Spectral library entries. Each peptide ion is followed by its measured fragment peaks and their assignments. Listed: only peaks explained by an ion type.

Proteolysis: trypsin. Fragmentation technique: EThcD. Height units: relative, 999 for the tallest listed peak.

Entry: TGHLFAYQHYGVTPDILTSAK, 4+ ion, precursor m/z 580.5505
m/z 260.160 intensiteit 80 <y5++>, m/z 313.161 intensiteit 141 <c3>, m/z 316.702 intensiteit 107 <y6++>, m/z 406.229 intensiteit 415 <y4>,
m/z 422.742 intensiteit 864 <y8++>, m/z 426.246 intensiteit 106 <c4>, m/z 492.574 intensiteit 222 <b13+++>, m/z 503.294 intensiteit 154 <z5>,
m/z 519.313 intensiteit 516 <y5>, m/z 536.769 intensiteit 114 <c9++>, m/z 563.266 intensiteit 86 <b15+++>, m/z 563.601 intensiteit 121 <b15+++ iso1>,
m/z 573.314 intensiteit 332 <c5>, m/z 576.047 intensiteit 435 <precursor-H2O++++>, m/z 576.297 intensiteit 464 <precursor-NH3++++>, m/z 600.961 intensiteit 280 <b16+++>,
m/z 616.378 intensiteit 585 <z6>, m/z 624.833 intensiteit 75 <z12++>, m/z 632.397 intensiteit 95 <y6>, m/z 638.655 intensiteit 299 <b17+++>,
m/z 644.351 intensiteit 95 <c6>, m/z 687.832 intensiteit 202 <b12++>, m/z 696.346 intensiteit 124 <c12++>, m/z 738.356 intensiteit 877 <b13++>,
m/z 747.423 intensiteit 84 <y7>, m/z 807.412 intensiteit 102 <c7>, m/z 838.923 intensiteit 101 <z15++>, m/z 844.396 intensiteit 523 <b15++>,
m/z 844.475 intensiteit 271 <y8>, m/z 852.909 intensiteit 999 <c15++>, m/z 874.441 intensiteit 440 <z16++>, m/z 874.943 intensiteit 601 <z16++ iso1>,
m/z 900.937 intensiteit 210 <b16++>, m/z 901.438 intensiteit 293 <b16++ iso1>, m/z 909.451 intensiteit 564 <c16++>, m/z 929.504 intensiteit 130 <z9>,
m/z 935.472 intensiteit 94 <c8>, m/z 947.975 intensiteit 148 <z17++>, m/z 965.992 intensiteit 127 <c17++>, m/z 1004.515 intensiteit 227 <z18++>,
m/z 1005.018 intensiteit 326 <z18++ iso1>, m/z 1060.032 intensiteit 146 <c19++>, m/z 1072.530 intensiteit 147 <c9>, m/z 1073.046 intensiteit 444 <z19++>,
m/z 1073.546 intensiteit 771 <z19++ iso1>, m/z 1095.550 intensiteit 872 <c20++>, m/z 1249.663 intensiteit 74 <z12+H>
Confidence: 0.99

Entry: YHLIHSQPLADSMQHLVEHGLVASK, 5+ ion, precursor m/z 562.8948
m/z 318.156 intensiteit 266 <c2>, m/z 497.267 intensiteit 327 <c8++>, m/z 501.315 intensiteit 285 <z5>, m/z 589.326 intensiteit 498 <c10++>,
m/z 592.625 intensiteit 582 <c15+++>, m/z 592.961 intensiteit 798 <c15+++ iso1>, m/z 646.839 intensiteit 559 <c11++>, m/z 647.342 intensiteit 657 <c11++ iso1>,
m/z 663.344 intensiteit 633 <c17+++>, m/z 682.018 intensiteit 635 <z19+++>, m/z 706.358 intensiteit 477 <c18+++>, m/z 760.394 intensiteit 463 <z14++>,
m/z 768.413 intensiteit 679 <c6>, m/z 771.053 intensiteit 287 <c20+++>, m/z 808.746 intensiteit 235 <c21+++>, m/z 809.081 intensiteit 565 <c21+++ iso1>,
m/z 824.439 intensiteit 515 <z8>, m/z 832.104 intensiteit 541 <z23+++>, m/z 832.437 intensiteit 999 <z23+++ iso1>, m/z 841.769 intensiteit 357 <c22+++>,
m/z 853.427 intensiteit 250 <z16++>, m/z 853.927 intensiteit 295 <z16++ iso1>, m/z 877.789 intensiteit 553 <z24+++>, m/z 894.458 intensiteit 389 <c24+++>,
m/z 894.791 intensiteit 996 <c24+++ iso1>, m/z 909.965 intensiteit 237 <z17++>, m/z 1036.590 intensiteit 396 <z10>
Confidence: 0.99

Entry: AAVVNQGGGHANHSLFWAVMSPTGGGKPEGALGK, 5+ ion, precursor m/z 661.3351
m/z 372.236 intensiteit 292 <z4>, m/z 392.228 intensiteit 610 <z8++>, m/z 584.819 intensiteit 619 <y13++>, m/z 606.633 intensiteit 251 <b18+++>,
m/z 615.808 intensiteit 558 <c13++>, m/z 620.326 intensiteit 382 <z14++>, m/z 620.827 intensiteit 402 <z14++ iso1>, m/z 628.335 intensiteit 749 <y14++>,
m/z 639.655 intensiteit 651 <b19+++>, m/z 657.733 intensiteit 352 <precursor-H2O^5>, m/z 657.934 intensiteit 817 <precursor-NH3^5>, m/z 658.135 intensiteit 686 <precursor-NH3^5 iso1>,
m/z 658.334 intensiteit 531 <precursor-NH3^5 iso2>, m/z 658.532 intensiteit 370 <precursor-NH3^5 iso3>, m/z 659.323 intensiteit 382 <c14++>, m/z 683.335 intensiteit 229 <b20+++>,
m/z 693.855 intensiteit 891 <y15++>, m/z 697.363 intensiteit 226 <b8>, m/z 712.346 intensiteit 389 <b21+++>, m/z 715.866 intensiteit 379 <c15++>,
m/z 770.899 intensiteit 538 <z17++>, m/z 771.404 intensiteit 654 <c9>, m/z 783.448 intensiteit 226 <z8>, m/z 789.399 intensiteit 246 <c16++>,
m/z 799.403 intensiteit 361 <z24+++>, m/z 882.439 intensiteit 580 <c17++>, m/z 883.107 intensiteit 265 <z27+++>, m/z 908.469 intensiteit 375 <c10>,
m/z 909.449 intensiteit 232 <b18++>, m/z 909.946 intensiteit 322 <b18++ iso1>, m/z 917.958 intensiteit 277 <c18++>, m/z 937.472 intensiteit 294 <z19++>,
m/z 937.974 intensiteit 395 <z19++ iso1>, m/z 944.797 intensiteit 476 <z29+++>, m/z 958.979 intensiteit 289 <b19++>, m/z 959.138 intensiteit 373 <c29+++>,
m/z 959.475 intensiteit 755 <c29+++ iso1>, m/z 967.491 intensiteit 431 <c19++>, m/z 978.146 intensiteit 999 <c30+++>, m/z 982.810 intensiteit 384 <z30+++>,
m/z 994.012 intensiteit 390 <z20++>, m/z 1001.825 intensiteit 451 <c31+++>, m/z 1033.012 intensiteit 511 <c20++>, m/z 1037.530 intensiteit 504 <z21++>,
m/z 1039.524 intensiteit 236 <c32+++>, m/z 1058.526 intensiteit 813 <c33+++>, m/z 1072.536 intensiteit 273 <z33+++>, m/z 1175.577 intensiteit 241 <c23++>,
m/z 1204.086 intensiteit 330 <c24++>, m/z 1230.605 intensiteit 303 <c13>, m/z 1261.109 intensiteit 977 <c26++>
Confidence: 0.99

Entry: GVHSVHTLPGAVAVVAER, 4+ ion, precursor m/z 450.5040
m/z 237.637 intensiteit 29 <y4++>, m/z 268.165 intensiteit 480 <internal-LPG>, m/z 311.182 intensiteit 22 <c3>, m/z 322.690 intensiteit 24 <y6++>,
m/z 375.198 intensiteit 94 <y3>, m/z 409.559 intensiteit 80 <b13+++>, m/z 415.233 intensiteit 39 <c13+++>, m/z 442.583 intensiteit 56 <b14+++>,
m/z 474.267 intensiteit 150 <y4>, m/z 475.604 intensiteit 76 <b15+++>, m/z 528.782 intensiteit 49 <b11++>, m/z 532.312 intensiteit 999 <y11-H2O++>,
m/z 569.305 intensiteit 24 <b12-H2O++>, m/z 573.336 intensiteit 37 <y5>, m/z 578.317 intensiteit 78 <b12++>, m/z 613.835 intensiteit 144 <b13++>,
m/z 622.349 intensiteit 39 <c13++>, m/z 663.370 intensiteit 51 <b14++>, m/z 735.388 intensiteit 26 <c7>, m/z 745.415 intensiteit 47 <z15++>,
m/z 753.424 intensiteit 27 <y15++>, m/z 813.943 intensiteit 37 <z16++>, m/z 814.446 intensiteit 44 <z16++ iso1>, m/z 821.456 intensiteit 195 <c17++>
Confidence: 0.99